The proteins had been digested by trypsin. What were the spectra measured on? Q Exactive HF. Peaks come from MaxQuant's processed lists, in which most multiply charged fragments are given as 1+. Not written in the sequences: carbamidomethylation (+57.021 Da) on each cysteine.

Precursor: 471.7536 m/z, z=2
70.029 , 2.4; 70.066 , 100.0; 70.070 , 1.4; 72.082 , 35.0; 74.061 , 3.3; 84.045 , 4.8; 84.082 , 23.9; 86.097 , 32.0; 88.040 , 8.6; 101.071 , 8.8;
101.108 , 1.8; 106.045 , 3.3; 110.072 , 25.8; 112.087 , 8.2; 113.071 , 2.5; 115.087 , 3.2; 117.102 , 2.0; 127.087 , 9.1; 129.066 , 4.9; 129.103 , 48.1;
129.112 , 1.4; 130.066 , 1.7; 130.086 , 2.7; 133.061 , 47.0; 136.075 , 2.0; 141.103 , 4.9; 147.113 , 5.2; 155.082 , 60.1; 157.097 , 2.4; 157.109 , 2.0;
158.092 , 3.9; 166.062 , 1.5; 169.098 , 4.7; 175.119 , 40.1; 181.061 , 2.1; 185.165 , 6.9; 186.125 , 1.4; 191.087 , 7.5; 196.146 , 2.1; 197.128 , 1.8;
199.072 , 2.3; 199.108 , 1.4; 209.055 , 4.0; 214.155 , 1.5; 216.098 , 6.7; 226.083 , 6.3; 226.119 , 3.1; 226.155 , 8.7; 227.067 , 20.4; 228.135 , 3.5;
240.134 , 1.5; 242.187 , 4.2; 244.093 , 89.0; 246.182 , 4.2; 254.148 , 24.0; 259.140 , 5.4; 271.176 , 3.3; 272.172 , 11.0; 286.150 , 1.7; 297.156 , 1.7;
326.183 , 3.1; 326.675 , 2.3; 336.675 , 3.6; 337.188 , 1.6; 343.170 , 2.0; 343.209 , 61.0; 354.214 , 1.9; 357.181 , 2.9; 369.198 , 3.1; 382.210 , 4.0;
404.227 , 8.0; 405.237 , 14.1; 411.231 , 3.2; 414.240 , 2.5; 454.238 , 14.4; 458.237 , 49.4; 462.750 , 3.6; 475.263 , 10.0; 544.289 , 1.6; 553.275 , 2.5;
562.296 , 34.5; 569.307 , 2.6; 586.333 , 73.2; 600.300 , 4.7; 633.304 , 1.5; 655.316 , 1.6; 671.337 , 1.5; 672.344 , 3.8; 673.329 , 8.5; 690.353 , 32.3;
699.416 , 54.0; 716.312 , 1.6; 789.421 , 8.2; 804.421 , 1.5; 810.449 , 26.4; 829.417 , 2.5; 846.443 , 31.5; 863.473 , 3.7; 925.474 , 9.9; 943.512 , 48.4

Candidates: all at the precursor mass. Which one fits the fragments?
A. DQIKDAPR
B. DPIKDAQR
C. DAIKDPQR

Select A (DQIKDAPR).

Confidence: 0.99
Ion assignments: y1+ (175.119); y2+ (272.172); y3+ (343.209); y4+ (458.237); y5+ (586.333); y6+ (699.416); y7++ (414.240); b2+ (244.093); b3+ (357.181); b5+ (600.300); b6+ (671.337); y1-H2O+ (157.109); y1-NH3+ (158.092); y3-NH3+ (326.183); y5-NH3+ (569.307); y7-NH3+ (810.449); y7-H2O++ (405.237); b2-H2O+ (226.083); b2-NH3+ (227.067); a1+ (88.040); a2+ (216.098); prec-H2O++ (462.750); internal AP-CO (141.103); internal AP (169.098); internal IK (242.187); imm P (70.066); imm Q-NH3 (84.045); imm K-NH3 (84.082); imm L/I (86.097); imm Q (101.071); imm K (101.108); imm R-NH3 (112.087)